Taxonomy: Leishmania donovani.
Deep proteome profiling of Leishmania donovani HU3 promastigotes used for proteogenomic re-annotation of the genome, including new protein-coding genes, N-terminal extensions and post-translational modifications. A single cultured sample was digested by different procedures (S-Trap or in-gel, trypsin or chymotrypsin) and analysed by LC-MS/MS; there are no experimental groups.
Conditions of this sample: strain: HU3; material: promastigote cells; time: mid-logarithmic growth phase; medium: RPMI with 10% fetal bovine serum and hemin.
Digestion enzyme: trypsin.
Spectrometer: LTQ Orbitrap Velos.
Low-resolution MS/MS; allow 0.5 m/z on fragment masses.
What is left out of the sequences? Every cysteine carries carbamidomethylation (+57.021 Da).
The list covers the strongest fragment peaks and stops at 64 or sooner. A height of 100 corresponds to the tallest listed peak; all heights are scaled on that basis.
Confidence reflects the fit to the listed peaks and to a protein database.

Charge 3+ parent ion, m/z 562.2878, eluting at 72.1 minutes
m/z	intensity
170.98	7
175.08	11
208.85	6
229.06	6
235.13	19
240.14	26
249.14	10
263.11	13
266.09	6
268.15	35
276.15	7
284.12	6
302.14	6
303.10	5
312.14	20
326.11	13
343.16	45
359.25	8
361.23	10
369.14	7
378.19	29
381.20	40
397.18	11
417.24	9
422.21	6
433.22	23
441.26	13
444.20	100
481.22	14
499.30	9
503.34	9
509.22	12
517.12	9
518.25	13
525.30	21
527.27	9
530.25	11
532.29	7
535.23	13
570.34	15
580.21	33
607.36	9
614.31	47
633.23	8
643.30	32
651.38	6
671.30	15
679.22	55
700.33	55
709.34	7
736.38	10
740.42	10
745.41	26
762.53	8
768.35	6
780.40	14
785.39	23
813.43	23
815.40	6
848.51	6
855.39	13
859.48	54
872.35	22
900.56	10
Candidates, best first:
  RFEPIGLSNTEEHR (prob. 99%)
Modified residues: none | Formula: C72H113N23O24 | Monoisotopic mass: 1683.8329 Da | Precursor error: +5.2 ppm | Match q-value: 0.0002 | Observed mass: 1683.842 Da | Order not fixed by the main ion series: R1-E3
Peak annotations:
700.33 b6
643.30 b5
813.43 b7
433.22 b3
785.39 y6
872.35 y7
312.14 y2
671.30 y5
570.34 y4
441.26 y3
530.25 b4
175.08 y1
900.56 b8
276.15 a2
768.35 y6-NH3